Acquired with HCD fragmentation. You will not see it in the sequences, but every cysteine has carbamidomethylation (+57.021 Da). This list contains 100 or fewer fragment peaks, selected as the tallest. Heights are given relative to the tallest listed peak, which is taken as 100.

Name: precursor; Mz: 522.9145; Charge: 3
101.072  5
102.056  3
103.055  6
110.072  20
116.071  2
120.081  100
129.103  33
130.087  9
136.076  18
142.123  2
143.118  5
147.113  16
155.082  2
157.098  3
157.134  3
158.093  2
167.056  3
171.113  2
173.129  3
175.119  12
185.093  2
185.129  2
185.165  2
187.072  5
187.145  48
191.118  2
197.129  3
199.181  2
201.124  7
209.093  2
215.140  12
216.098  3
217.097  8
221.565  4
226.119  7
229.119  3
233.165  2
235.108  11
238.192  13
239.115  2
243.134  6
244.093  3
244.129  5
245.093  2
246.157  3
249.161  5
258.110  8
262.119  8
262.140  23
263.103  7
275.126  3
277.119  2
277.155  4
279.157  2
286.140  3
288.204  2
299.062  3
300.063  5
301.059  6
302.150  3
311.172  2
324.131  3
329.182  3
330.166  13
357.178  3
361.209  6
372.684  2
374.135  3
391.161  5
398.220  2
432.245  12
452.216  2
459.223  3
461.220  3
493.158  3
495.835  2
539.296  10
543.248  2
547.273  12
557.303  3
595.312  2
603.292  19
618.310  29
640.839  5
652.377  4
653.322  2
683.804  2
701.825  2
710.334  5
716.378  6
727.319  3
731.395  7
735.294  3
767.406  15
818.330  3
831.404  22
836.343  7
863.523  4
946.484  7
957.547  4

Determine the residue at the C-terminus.
Lysine, K.

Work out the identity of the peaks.
120.081 -> immonium F, 129.103 -> y1-H2O, 618.310 -> y6, 262.140 -> y2, 147.113 -> y1, 547.273 -> y5, 432.245 -> y4, 235.108 -> a2, 130.087 -> y1-NH3, 258.110 -> int. ADA, 263.103 -> b2, 946.484 -> y9, 836.343 -> b7, 731.395 -> y7, 361.209 -> y3, 244.129 -> y2-H2O, 710.334 -> y13++, 286.140 -> int. DAV, 818.330 -> b7-H2O, 329.182 -> int. NTL, 735.294 -> b6, 459.223 -> int. DKNT, 493.158 -> b4, 357.178 -> int. ADAV, 595.312 -> y11++, 245.093 -> b2-H2O, 701.825 -> y13-NH3++, 311.172 -> int. NTL-H2O

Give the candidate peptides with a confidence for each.
FDDDKNTLADAVDK
Match confidence: secure, 99%